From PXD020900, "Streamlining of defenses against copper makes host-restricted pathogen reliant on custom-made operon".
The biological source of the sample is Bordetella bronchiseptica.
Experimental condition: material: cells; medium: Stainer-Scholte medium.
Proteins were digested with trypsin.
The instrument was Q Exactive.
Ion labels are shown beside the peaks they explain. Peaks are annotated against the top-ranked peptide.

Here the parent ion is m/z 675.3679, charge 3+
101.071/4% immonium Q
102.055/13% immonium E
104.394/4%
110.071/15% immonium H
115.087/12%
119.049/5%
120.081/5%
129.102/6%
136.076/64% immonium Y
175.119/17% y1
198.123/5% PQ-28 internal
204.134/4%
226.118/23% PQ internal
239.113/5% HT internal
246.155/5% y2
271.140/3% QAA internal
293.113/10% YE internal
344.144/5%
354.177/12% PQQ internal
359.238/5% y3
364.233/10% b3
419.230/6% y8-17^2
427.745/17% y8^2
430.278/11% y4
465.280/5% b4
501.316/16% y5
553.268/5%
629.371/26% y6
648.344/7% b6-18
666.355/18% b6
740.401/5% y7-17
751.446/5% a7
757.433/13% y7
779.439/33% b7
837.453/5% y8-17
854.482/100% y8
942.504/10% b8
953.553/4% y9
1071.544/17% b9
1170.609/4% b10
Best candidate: LIHTSNIYEVPQQAALAR (99%)
Monoisotopic mass: 2023.0851 Da
Backbone bonds with an ion: 14 of 17
Source protein: Acetylornithine aminotransferase 1 (argD1, Q7WKW5)
Position in protein: 62-79
Measured neutral mass: 2023.082 Da